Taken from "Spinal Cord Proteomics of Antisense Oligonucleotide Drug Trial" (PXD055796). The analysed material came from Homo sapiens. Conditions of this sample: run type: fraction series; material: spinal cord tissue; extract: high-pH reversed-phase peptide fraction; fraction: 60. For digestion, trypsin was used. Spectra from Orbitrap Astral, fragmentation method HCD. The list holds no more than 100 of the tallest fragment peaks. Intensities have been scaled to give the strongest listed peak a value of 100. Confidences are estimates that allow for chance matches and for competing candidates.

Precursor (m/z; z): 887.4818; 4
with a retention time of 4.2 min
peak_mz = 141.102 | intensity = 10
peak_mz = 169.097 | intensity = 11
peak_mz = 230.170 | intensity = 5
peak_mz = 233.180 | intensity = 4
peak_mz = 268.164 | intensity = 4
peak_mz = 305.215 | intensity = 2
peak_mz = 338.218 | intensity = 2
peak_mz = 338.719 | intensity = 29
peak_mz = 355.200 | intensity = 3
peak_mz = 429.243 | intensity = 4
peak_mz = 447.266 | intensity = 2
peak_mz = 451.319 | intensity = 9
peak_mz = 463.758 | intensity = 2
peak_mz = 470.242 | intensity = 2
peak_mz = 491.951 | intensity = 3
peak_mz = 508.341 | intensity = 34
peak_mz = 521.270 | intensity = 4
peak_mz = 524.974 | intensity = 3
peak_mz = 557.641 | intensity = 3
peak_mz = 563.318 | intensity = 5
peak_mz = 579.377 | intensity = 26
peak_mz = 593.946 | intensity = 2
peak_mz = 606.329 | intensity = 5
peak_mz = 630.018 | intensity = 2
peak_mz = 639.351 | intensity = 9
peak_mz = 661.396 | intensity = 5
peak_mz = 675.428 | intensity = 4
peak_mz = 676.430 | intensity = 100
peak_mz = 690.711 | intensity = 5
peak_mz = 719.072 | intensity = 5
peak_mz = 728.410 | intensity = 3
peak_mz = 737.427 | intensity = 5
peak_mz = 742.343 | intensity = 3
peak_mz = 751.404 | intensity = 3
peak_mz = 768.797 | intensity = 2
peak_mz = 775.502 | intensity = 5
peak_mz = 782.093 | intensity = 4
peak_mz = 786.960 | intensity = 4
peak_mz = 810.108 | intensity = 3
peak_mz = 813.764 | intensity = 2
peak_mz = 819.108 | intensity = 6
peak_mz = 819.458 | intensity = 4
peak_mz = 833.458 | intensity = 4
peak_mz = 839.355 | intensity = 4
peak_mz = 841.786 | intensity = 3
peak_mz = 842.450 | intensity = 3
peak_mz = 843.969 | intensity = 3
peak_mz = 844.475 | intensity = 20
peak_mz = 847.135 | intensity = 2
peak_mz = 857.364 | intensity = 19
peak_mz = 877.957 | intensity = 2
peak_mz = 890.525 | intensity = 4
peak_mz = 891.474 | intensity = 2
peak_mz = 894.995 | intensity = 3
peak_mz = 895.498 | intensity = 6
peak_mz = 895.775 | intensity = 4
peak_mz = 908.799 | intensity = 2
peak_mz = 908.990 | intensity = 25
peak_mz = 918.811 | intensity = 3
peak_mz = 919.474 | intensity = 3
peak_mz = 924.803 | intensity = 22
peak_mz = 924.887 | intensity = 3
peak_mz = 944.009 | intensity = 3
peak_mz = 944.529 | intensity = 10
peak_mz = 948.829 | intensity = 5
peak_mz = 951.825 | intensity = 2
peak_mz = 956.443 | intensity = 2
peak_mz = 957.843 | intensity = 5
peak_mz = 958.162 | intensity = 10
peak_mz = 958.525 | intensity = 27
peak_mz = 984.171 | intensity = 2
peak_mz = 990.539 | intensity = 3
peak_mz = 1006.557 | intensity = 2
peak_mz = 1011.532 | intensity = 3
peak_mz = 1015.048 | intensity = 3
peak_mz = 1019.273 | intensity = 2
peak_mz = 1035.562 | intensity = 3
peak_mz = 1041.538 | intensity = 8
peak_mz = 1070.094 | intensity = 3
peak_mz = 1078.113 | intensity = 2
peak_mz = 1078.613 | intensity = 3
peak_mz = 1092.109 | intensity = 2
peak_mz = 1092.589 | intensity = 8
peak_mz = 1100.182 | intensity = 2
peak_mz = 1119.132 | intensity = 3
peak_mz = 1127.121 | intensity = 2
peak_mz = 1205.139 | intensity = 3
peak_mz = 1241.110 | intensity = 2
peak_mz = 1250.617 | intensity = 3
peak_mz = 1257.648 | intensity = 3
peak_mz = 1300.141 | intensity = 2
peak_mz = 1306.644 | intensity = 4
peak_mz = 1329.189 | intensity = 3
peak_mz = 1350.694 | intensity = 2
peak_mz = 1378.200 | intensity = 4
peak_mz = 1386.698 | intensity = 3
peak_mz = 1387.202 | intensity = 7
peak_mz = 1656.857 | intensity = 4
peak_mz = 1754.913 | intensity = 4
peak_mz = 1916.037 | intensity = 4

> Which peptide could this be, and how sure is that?
[TMTpro]-RAEHQDK[TMTpro]VDEVPGLSGQSDDVPAGK[TMTpro] [very high]

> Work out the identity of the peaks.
[(141.10, "PA-CO internal"), (169.10, "PA internal"), (268.16, "PGL internal"), (305.22, "cleaved tag"), (338.72, "y(4)^2"), (355.20, "PGLS internal"), (451.32, "y(1)"), (463.76, "b(5)^2"), (491.95, "b(7)^3"), (508.34, "y(2)"), (521.27, "b(6)^2"), (524.97, "b(8)^3"), (563.32, "b(9)^3"), (579.38, "y(3)"), (606.33, "b(10)^3"), (639.35, "b(11)^3"), (661.40, "b(3)"), (676.43, "y(4)"), (690.71, "b(13)^3"), (728.41, "b(14)^3"), (737.43, "b(7)^2"), (775.50, "y(5)"), (786.96, "b(8)^2"), (819.11, "b(17)^3"), (844.48, "b(9)^2"), (890.53, "y(6)"), (908.99, "b(10)^2"), (924.80, "b(20)^3"), (958.53, "b(11)^2"), (1035.56, "b(13)^2"), (1041.54, "b(6)"), (1092.11, "b(14)^2"), (1092.59, "y(8)"), (1127.12, "b(15)-NH3^2"), (1329.19, "b(19)^2"), (1378.20, "b(20)-NH3^2"), (1386.70, "b(20)^2"), (1387.20, "b(20)^2 iso1"), (1916.04, "b(11)")]

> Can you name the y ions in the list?
y1, y2, y3, y4, y5, y6 and y8.